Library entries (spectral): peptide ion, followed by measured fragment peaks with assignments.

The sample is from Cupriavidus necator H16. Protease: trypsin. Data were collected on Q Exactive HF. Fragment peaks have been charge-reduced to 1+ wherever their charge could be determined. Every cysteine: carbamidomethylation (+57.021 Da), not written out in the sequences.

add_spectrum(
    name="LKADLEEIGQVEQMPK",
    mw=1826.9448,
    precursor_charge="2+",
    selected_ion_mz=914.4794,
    Mz=[104.054, 129.102, 130.086, 134.458, 147.112, 182.285, 186.088, 197.165, 210.376, 226.156, 228.135, 229.120, 242.186, 243.137, 244.166, 300.156, 313.223, 343.163, 373.347, 375.207, 428.252, 429.196, 456.243, 486.236, 503.263, 541.336, 558.242, 632.305, 799.414, 859.439, 912.506, 916.454, 1029.550, 1097.574, 1158.592, 1173.951, 1287.623, 1515.701, 1586.768],
    i=[2, 100, 3, 2, 10, 2, 4, 3, 13, 7, 9, 3, 17, 3, 40, 2, 6, 4, 2, 6, 9, 3, 3, 2, 6, 4, 6, 4, 5, 3, 3, 14, 3, 3, 5, 2, 7, 3, 9],
    assignment=["imm M", "y1-H2O", "y1-NH3", "", "y1", "", "int(GQ)", "", "", "y2-H2O", "int(QV)", "int(DL)", "b2", "", "y2", "int(ADL)", "b3", "", "", "y3", "b4", "int(ADLE)", "", "y4-NH3", "y4", "b5", "", "y5", "b7", "y7", "b8", "y8", "y9", "b10", "y10", "", "y11", "", "y14"]
)
Est. probability: 0.99

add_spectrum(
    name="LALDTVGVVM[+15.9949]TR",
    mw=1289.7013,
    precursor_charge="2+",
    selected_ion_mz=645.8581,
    Mz=[101.072, 102.049, 102.056, 110.072, 115.088, 120.081, 126.055, 129.068, 129.102, 130.087, 133.043, 136.076, 141.102, 147.113, 155.118, 157.134, 169.134, 172.682, 173.093, 173.129, 175.119, 178.775, 183.113, 183.150, 185.129, 199.072, 200.140, 201.123, 215.138, 217.082, 229.118, 240.099, 276.166, 288.121, 298.140, 298.213, 300.156, 307.145, 312.155, 317.168, 330.166, 339.166, 360.152, 383.193, 401.206, 423.201, 439.751, 458.271, 482.263, 515.991, 522.270, 614.364, 621.340, 678.362, 713.429, 777.434, 814.474, 878.473, 929.500, 975.491, 993.498, 1042.586, 1106.590],
    i=[4, 4, 9, 8, 5, 37, 4, 4, 30, 10, 9, 4, 4, 9, 12, 80, 4, 4, 5, 11, 13, 4, 13, 9, 100, 5, 26, 13, 5, 7, 14, 7, 7, 4, 6, 7, 11, 7, 17, 4, 14, 6, 4, 12, 9, 6, 4, 7, 6, 4, 14, 63, 7, 68, 21, 19, 22, 13, 21, 6, 22, 10, 10],
    assignment=["", "", "", "", "", "", "", "", "", "", "", "", "", "", "", "a2", "", "", "", "int(TV-CO)", "y1", "", "int(TV-H2O)", "", "b2", "int(DT-H2O)", "", "int(TV)", "", "int(DT)", "int(LD)", "", "y2", "", "", "b3", "int(ALD)", "", "int(LDT-H2O)", "", "int(LDT)", "", "", "", "int(ALDT)", "y3", "", "y4-CH4SO", "", "", "y4", "y6-CH4SO", "y5", "y6", "y7-CH4SO", "y7", "y8-CH4SO", "y8", "y9-CH4SO", "y9-H2O", "y9", "y10-CH4SO", "y10"]
)
Est. probability: 0.99

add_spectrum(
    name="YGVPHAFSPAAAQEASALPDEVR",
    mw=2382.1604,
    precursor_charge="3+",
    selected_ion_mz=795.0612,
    Mz=[101.071, 101.894, 106.626, 110.072, 115.087, 120.081, 129.103, 136.076, 138.887, 141.102, 143.082, 159.077, 169.097, 175.119, 183.076, 185.092, 186.124, 200.103, 201.087, 207.124, 210.143, 210.168, 212.103, 213.087, 221.092, 230.113, 235.119, 240.098, 240.134, 241.081, 258.109, 271.141, 274.187, 300.156, 306.154, 311.173, 312.118, 328.197, 329.146, 341.149, 342.130, 381.140, 400.179, 403.231, 452.180, 461.925, 468.238, 481.524, 500.249, 526.264, 540.262, 549.769, 554.273, 598.279, 615.205, 615.309, 615.412, 625.305, 708.350, 728.395, 772.380, 779.382, 799.431, 841.396, 850.408, 859.411, 885.422, 886.461, 935.469, 957.498, 978.472, 1027.497, 1028.514, 1068.535, 1070.538, 1086.542, 1088.524, 1098.540, 1169.564, 1171.562, 1177.592, 1178.610, 1197.575, 1214.626],
    i=[27, 3, 4, 6, 10, 6, 8, 43, 3, 6, 14, 6, 12, 30, 7, 3, 4, 30, 5, 4, 14, 7, 5, 6, 11, 15, 16, 5, 10, 9, 28, 7, 36, 8, 4, 6, 14, 3, 17, 4, 8, 5, 4, 26, 5, 4, 4, 4, 5, 5, 5, 6, 9, 9, 6, 100, 7, 7, 5, 35, 14, 7, 39, 5, 9, 15, 7, 69, 5, 62, 4, 13, 8, 6, 5, 33, 4, 30, 31, 7, 6, 6, 4, 8],
    assignment=["imm Q", "", "", "imm H", "int(AA-CO)", "imm F", "", "imm Y", "", "int(PA-CO)", "int(AA)", "int(AS)", "int(PA)", "y1", "int(EA-H2O)", "int(SP)", "", "int(AQ)", "int(EA)", "int(PH-CO)", "", "", "int(ASA-H2O)", "int(PD)", "b2", "int(ASA)", "int(PH)", "int(QE-H2O)", "int(PAA)", "", "int(QE)", "int(AAQ)", "y2", "", "int(PHA)", "int(PAAA)", "", "", "int(AQE)", "", "int(PDE)", "", "", "y3", "", "", "", "", "y4-H2O", "", "", "b11++", "b5", "y5-NH3", "", "y5", "", "b6", "", "y6", "b7", "", "y7", "b8-H2O", "", "b8", "", "y8", "", "y9", "", "b10", "", "y10-H2O", "a11", "y10", "", "b11", "b12", "", "", "", "y11-NH3", ""]
)
Est. probability: 0.99

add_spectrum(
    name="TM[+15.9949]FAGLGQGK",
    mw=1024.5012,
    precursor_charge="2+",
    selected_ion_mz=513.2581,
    Mz=[101.072, 110.072, 113.071, 120.081, 124.040, 129.103, 130.086, 136.076, 143.118, 147.114, 150.055, 151.063, 152.267, 157.097, 167.082, 168.066, 171.114, 175.119, 185.093, 186.089, 200.140, 204.135, 211.844, 214.054, 219.938, 249.091, 354.181, 389.216, 396.011, 559.325, 630.356, 777.422],
    i=[29, 62, 17, 66, 30, 67, 23, 43, 19, 22, 41, 57, 15, 84, 29, 31, 29, 26, 52, 17, 25, 41, 66, 100, 16, 77, 17, 46, 15, 39, 24, 74],
    assignment=["imm Q", "", "", "imm F", "", "y1-H2O", "y1-NH3", "", "", "y1", "", "", "", "", "", "", "", "", "b2-CH4SO", "", "", "y2", "", "", "", "b2", "", "y4", "", "y6", "y7", "y8"]
)
Est. probability: 0.99